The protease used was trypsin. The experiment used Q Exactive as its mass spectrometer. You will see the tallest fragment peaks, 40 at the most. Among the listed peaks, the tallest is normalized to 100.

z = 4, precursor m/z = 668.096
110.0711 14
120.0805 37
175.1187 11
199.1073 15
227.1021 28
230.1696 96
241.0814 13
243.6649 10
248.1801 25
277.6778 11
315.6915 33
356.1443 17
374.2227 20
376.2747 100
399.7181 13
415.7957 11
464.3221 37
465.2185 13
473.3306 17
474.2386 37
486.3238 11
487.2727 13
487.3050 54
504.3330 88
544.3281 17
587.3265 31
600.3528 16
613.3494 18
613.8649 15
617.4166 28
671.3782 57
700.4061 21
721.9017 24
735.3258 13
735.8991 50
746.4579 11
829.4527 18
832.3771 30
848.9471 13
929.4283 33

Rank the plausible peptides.
(+229.16)-GSLGS(+79.97)QGAK(+229.16)DEPEEELQK(+229.16), probability 99%

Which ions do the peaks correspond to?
{"199.1073": "internal-EP-CO", "227.1021": "internal-EP", "230.1696": "cleaved tag", "356.1443": "internal-EPE", "374.2227": "b_2", "376.2747": "y_1", "486.3238": "y_2-H2O", "487.3050": "b_3", "504.3330": "y_2", "544.3281": "b_4", "613.3494": "b_5-H3PO4", "613.8649": "b_9-H3PO4^2", "617.4166": "y_3", "671.3782": "b_10-H3PO4^2", "735.8991": "b_11-H3PO4^2", "746.4579": "y_4", "848.9471": "b_13-H3PO4^2"}

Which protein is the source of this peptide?
Treacle protein (TCOF1, Q13428), residues 1406 to 1423.

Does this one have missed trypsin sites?
1 skipped, after K9.

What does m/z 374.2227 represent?
The peak at m/z 374.2227 is assigned to b_2, which represents the first 2 residues (GS), charge 1+.